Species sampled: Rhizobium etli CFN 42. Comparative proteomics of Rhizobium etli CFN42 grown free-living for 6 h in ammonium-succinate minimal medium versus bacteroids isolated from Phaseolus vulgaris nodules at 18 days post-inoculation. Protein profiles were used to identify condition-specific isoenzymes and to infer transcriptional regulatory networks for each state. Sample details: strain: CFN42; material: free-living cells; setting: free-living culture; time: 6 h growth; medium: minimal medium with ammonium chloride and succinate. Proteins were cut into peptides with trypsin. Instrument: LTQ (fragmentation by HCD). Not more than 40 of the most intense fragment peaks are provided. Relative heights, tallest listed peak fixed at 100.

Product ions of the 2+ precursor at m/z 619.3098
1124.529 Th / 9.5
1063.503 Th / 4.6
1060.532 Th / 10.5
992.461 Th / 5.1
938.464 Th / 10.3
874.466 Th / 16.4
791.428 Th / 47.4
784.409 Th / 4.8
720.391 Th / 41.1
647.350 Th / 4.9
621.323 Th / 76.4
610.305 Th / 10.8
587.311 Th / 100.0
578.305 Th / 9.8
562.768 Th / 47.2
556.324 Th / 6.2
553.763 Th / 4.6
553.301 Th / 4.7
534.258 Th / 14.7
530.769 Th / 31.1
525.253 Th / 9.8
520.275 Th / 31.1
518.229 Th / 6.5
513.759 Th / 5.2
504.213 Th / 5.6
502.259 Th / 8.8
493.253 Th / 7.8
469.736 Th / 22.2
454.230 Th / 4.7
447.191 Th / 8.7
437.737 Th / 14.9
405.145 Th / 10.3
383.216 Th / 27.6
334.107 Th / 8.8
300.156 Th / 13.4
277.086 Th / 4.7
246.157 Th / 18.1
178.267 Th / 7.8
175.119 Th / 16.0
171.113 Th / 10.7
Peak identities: {"b2+": 171.113, "y1+": 175.119, "y2+": 246.157, "int(EM(+15.99))": 277.086, "b3+": 300.156, "int(GEM(+15.99))": 334.107, "y3+": 383.216, "int(GEM(+15.99)A)": 405.145, "y8-CH4SO++": 437.737, "b4+": 447.191, "b5-CH4SO+": 454.230, "y8++": 469.736, "y9-CH4SO++": 502.259, "b5+": 518.229, "y4+": 520.275, "y9-H2O++": 525.253, "y10-CH4SO++": 530.769, "y9++": 534.258, "b6-CH4SO+": 553.301, "y10-H2O++": 553.763, "y10++": 562.768, "prec-CH4SO++": 587.311, "prec-H2O++": 610.305, "y5+": 621.323, "y6+": 720.391, "y7+": 791.428, "y8-CH4SO+": 874.466, "y8+": 938.464, "b9+": 992.461, "y10-CH4SO+": 1060.532, "b10+": 1063.503, "y10+": 1124.529}
Top hit: IGEM(+15.99)AVTHHAR
Reliability: 0.99
Modified residues: oxidation on M4 | Calculated mass: 1236.6033 Da | Precursor mass error: +1.4 ppm | Bonds covered: 10 of 10 | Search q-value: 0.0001 | From protein: Probable glycosyltransferase protein (RHE_CH01319, Q2KAL2)